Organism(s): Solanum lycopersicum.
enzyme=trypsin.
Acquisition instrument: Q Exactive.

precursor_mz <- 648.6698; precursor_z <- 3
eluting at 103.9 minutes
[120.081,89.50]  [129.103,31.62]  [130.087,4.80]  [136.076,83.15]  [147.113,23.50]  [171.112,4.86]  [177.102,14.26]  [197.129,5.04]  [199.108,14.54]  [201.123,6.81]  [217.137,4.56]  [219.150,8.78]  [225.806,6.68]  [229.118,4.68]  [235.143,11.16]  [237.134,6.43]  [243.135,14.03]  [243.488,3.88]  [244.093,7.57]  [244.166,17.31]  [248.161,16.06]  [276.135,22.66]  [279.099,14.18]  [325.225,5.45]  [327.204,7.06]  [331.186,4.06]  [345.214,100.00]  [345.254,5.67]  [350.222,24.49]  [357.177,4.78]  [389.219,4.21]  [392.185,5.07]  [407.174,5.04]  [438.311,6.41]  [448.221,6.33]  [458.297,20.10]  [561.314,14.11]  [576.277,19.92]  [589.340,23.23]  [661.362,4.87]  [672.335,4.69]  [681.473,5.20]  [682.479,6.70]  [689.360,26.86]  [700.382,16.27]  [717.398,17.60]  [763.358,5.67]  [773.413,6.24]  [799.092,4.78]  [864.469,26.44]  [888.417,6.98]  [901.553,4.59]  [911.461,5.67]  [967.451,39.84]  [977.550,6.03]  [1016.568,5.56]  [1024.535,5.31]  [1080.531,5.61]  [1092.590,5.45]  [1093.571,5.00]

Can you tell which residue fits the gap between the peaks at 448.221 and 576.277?
Gap: 128.056 | Match: glutamine (Q) | Residue mass: 128.059

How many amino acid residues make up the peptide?
16 amino acid residues.

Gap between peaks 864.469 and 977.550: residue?
Taking the difference yields 113.081, in agreement with leucine or isoleucine (L/I), residue mass 113.084.

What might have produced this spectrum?
GFKDQIYDIFQMLPTK (0.99)

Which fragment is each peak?
147.113: y1, 248.161: y2, 345.214: y3, 458.297: y4, 589.340: y5, 717.398: y6, 864.469: y7, 977.550: y8, 1092.590: y9, 448.221: b4, 576.277: b5, 689.360: b6, 967.451: b8, 1080.531: b9, 129.103: y1-H2O, 130.087: y1-NH3, 327.204: y3-H2O, 700.382: y6-NH3, 672.335: b6-NH3, 177.102: a2, 171.112: internal-PT-CO, 199.108: internal-PT, 201.123: internal-DI-CO, 229.118: internal-DI, 244.093: internal-DQ, 276.135: internal-FQ, 279.099: internal-YD, 357.177: internal-DQI, 389.219: internal-IFQ, 392.185: internal-IYD, 407.174: internal-FQM, 120.081: Imm-F, 136.076: Imm-Y
Probable second peptide in the scan: VHLPNPDDVIEVFVDGYPVKIPK (4+, m/z 648.35): 237.134: b2, 244.166: y2, 350.222: b3, 561.314: b5, 888.417: b8, 901.553: y8